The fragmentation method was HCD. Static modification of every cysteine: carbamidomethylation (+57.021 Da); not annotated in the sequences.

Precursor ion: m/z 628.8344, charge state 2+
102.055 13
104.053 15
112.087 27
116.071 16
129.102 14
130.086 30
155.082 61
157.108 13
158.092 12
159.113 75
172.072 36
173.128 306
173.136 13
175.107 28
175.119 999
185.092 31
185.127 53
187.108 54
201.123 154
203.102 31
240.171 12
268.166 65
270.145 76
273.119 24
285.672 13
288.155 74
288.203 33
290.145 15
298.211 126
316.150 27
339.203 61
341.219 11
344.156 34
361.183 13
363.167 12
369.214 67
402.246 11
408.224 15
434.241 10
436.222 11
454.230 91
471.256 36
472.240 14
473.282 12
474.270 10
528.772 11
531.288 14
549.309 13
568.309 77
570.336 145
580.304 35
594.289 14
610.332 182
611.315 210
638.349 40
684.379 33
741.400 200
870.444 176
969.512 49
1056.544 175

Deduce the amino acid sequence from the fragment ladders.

The neutral mass of the precursor (m/z 628.8344, 2+) is 1255.654 Da.

y ions: C-terminus first, starting mass water plus a proton (19.018):
y1 175.119: +156.101 = R
y3 402.246: +227.127 = maybe A + R, or L/I + N, or Q + V; order not shown
y4 473.282: +71.036 = A
y5 570.336: +97.054 = P
y6 684.379: +114.043 = N
y7 741.400: +57.021 = G
y8 870.444: +129.044 = E
y9 969.512: +99.068 = V
y10 1056.544: +87.032 = S
Gap from the last y ion to MH+: 200.12 = maybe L/I + S, or T + V; order not shown

Beginning at a proton (1.007), read the b ions from the N-terminus:
b2 201.123: +200.116 = maybe L/I + S, or T + V; order not shown
b3 288.155: +87.032 = S

Putting the steps together: <200.116>SVEGNPA<227.127>R. This is not a full sequence.

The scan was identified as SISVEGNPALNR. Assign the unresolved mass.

- SI: calculated 200.116, observed 200.116
- LN: calculated 227.127, observed 227.127
Its calculated mass is 1255.652 Da, and the precursor gives 1255.654.

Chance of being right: 98%
Assigned peaks:
  175.119 y1
  402.246 y3
  473.282 y4
  570.336 y5
  684.379 y6
  741.400 y7
  870.444 y8
  969.512 y9
  1056.544 y10
  528.772 y10++
  201.123 b2
  288.155 b3
  157.108 y1-H2O
  158.092 y1-NH3
  270.145 b3-H2O
  369.214 b4-H2O
  173.128 a2
  159.113 int SV-CO
  172.072 int GN
  185.127 int AL
  187.108 int SV
  316.150 int SVE
  102.055 imm E
  112.087 imm R-NH3